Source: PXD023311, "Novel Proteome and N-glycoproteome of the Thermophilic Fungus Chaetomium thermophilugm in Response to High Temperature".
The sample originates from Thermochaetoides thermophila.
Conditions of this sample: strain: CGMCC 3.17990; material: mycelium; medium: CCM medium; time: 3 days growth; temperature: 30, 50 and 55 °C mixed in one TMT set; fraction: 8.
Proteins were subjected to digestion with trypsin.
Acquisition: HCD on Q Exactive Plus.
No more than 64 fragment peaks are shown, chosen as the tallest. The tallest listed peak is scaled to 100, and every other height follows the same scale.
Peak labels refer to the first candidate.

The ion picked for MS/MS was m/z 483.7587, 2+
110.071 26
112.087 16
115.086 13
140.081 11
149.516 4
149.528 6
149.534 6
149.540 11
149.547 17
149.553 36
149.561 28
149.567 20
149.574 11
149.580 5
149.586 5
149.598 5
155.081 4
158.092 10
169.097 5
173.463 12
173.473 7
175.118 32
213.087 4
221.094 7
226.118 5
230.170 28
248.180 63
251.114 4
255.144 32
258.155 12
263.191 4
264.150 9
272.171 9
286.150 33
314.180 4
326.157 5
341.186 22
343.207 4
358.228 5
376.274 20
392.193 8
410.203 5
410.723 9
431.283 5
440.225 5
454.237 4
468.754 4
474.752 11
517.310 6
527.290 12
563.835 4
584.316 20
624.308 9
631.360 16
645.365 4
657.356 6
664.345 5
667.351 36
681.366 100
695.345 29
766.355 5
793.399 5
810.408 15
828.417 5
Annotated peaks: [(112.087, "imm R-17"), (155.081, "internal-PG"), (158.092, "y1-17"), (169.097, "internal-AP"), (175.118, "y1"), (255.144, "y2-17"), (258.155, "a2"), (264.150, "y5^2"), (272.171, "y2"), (286.150, "b2"), (341.186, "y7^2"), (343.207, "y3"), (410.203, "internal-PGPSA"), (410.723, "y8-17^2"), (440.225, "b4"), (474.752, "prec-18^2"), (527.290, "y5"), (584.316, "y6"), (624.308, "b6"), (664.345, "y7-17"), (667.351, "a7"), (681.366, "y7"), (695.345, "b7")]
Best hit: (ac)-SRPGPSAPR - 99%
Precursor error: -1.5 ppm
Bond coverage: 6 of 8
Precursor neutral mass: 965.503 Da
Residues the ladder does not order: S1-R2, P5-S6